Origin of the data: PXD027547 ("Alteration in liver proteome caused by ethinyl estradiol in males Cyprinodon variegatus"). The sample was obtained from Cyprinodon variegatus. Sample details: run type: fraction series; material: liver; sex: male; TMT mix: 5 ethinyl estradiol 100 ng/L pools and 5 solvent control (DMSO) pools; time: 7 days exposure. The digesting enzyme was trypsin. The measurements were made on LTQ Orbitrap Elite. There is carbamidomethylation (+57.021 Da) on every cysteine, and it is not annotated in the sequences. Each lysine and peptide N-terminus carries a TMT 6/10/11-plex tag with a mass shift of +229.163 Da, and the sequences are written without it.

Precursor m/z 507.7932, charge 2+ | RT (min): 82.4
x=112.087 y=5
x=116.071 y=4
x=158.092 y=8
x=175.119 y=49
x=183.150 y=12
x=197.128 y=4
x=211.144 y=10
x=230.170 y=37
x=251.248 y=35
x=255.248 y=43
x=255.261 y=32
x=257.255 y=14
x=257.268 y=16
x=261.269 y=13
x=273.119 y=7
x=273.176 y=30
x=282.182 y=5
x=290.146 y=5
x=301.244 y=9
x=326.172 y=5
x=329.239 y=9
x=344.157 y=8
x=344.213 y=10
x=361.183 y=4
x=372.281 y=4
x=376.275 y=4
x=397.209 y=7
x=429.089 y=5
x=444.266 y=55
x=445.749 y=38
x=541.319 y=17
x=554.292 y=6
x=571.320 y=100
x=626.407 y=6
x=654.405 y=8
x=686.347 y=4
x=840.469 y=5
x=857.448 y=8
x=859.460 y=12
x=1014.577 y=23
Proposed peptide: VDPLADR
Match confidence: high, 99%
Species: Cyprinodon variegatus
Precursor neutral mass: 1013.572 Da
Residues the ladder does not order: none
What each peak is: y5 at 571.320, b2 at 444.266, y1 at 175.119, whole tag at 230.170, parent at 1014.577, b3 at 541.319, internal PL-28 at 183.150, internal PL at 211.144, a1 at 301.244, b1 at 329.239, y3-17 at 344.157, y1-17 at 158.092, b4 at 654.405, internal DPLA at 397.209, y2-17 at 273.119, y5-17 at 554.292, a4 at 626.407, internal PLA at 282.182, y2 at 290.146, b6 at 840.469, internal DPL at 326.172, immonium R-17 at 112.087, y3 at 361.183, y6 at 686.347